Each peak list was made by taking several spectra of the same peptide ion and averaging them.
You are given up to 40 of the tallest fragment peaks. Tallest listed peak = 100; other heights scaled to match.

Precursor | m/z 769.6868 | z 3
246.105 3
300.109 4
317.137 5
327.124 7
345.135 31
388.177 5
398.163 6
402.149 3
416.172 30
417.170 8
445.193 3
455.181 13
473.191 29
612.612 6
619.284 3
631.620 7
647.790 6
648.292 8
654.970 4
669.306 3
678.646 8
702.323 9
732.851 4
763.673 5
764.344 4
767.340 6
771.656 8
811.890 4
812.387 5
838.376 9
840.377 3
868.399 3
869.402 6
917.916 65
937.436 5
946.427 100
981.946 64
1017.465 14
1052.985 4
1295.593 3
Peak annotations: a3 246.105, internal-PDS 300.109, a4 317.137, b4-18 327.124, b4 345.135, a5 388.177, b5-18 398.163, b5 416.172, b5 13C 417.170, a6 445.193, b6-18 455.181, b6 473.191, y11^2+ 619.284, y12^2+ 647.790, y12^2+ 13C 648.292, y21^3+ 678.646, y22^3+ 702.323, y14^2+ 732.851, precursor-18^3+ 763.673, y7 767.340, y8 838.376, y17^2+ 869.402, y18^2+ 917.916, y9 937.436, y19^2+ 946.427, y20^2+ 981.946, y21^2+ 1017.465, y22^2+ 1052.985
Leading candidate: SDAAAGPDSAAVGYHVAGGPSYMR (confident, 99%)
PTMs: none | Monoisotopic mass: 2306.0386 Da | Share of listed intensity explained: 90% | Cleavages seen: 12 of 23 | Order not fixed by the main ion series: S1-D2, D8-A10, A11-V12, Y14-H15, G18-R24

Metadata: Sampled organism(s): Zea mays. For these spectra the fragmentation method was CID.